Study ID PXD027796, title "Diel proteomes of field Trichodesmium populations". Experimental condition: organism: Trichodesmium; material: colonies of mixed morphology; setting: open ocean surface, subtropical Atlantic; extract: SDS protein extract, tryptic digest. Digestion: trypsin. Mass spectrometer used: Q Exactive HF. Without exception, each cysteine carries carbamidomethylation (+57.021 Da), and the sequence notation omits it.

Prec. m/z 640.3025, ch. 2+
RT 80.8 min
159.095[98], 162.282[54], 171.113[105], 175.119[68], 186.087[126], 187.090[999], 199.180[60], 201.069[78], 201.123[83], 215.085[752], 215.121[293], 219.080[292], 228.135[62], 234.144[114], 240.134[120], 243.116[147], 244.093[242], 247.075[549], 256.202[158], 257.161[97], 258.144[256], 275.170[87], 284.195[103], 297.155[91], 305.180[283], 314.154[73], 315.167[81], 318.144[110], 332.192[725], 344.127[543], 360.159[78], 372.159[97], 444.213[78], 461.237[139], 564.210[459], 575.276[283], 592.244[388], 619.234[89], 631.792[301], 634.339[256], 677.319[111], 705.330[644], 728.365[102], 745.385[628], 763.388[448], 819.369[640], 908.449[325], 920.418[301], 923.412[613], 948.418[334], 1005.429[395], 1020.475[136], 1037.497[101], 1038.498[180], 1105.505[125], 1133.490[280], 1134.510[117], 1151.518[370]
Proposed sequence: none found
Precursor neutral mass: 1278.590 Da